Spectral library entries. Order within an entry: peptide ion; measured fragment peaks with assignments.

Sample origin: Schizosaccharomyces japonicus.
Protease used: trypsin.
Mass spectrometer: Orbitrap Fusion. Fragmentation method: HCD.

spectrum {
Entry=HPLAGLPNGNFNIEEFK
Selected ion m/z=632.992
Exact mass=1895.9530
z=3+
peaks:
120.08 [15] F immonium
136.08 [8]
157.13 [15]
173.46 [14]
173.48 [14]
185.13 [23]
201.12 [8]
229.12 [9]
235.12 [7] b2
294.18 [11] y2
321.12 [8]
332.16 [9]
343.70 [7] b7++
345.18 [7]
366.14 [10]
371.23 [7]
387.19 [9]
399.22 [8]
413.24 [17]
433.22 [25]
439.23 [14]
463.25 [19]
476.26 [19] b5
505.28 [9]
510.27 [27]
543.34 [8]
549.25 [27]
552.27 [20] y4
553.26 [8]
561.35 [21] a6
569.29 [15]
571.33 [27] b6-H2O
589.34 [100] b6
619.28 [18]
623.35 [41]
624.86 [8]
637.78 [7]
646.30 [11] y11-NH3++
654.82 [14] y11++
655.31 [8]
665.35 [22] y5
666.34 [8]
682.38 [14]
752.39 [69]
762.37 [7] y6-NH3
766.34 [25]
779.39 [44] y6
781.43 [8]
782.44 [10] b8-H2O
791.39 [7]
851.46 [47]
926.46 [29] y7
929.41 [28]
937.47 [8]
966.48 [66]
971.50 [13] b10
1000.44 [15]
1006.06 [7]
1079.56 [46]
1081.53 [12]
1097.50 [60]
1144.38 [10]
1150.61 [10]
1194.53 [8] y10-NH3
}
Conf.: 0.99

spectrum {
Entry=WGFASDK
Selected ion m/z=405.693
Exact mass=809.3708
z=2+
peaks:
108.37 [3]
112.92 [4]
113.93 [3]
114.04 [4]
118.45 [4]
120.08 [4] F immonium
120.24 [4]
128.79 [3]
129.10 [7] y1-H2O
129.64 [4]
130.06 [5]
130.09 [8] y1-NH3
132.08 [11]
143.16 [4]
145.56 [4]
147.11 [6] y1
159.09 [31] W immonium
170.06 [53]
173.47 [21]
173.48 [11]
177.10 [7]
199.09 [6]
200.49 [5]
218.15 [13]
227.08 [19]
251.08 [6]
262.14 [13] y2
303.21 [6]
309.75 [5]
317.03 [8]
346.16 [9]
349.17 [26] y3
361.15 [9]
387.02 [15]
388.19 [20]
388.26 [14]
397.18 [16] p-NH3++
420.21 [24] y4
567.28 [23] y5
624.30 [100] y6
664.12 [6]
}
Conf.: 0.99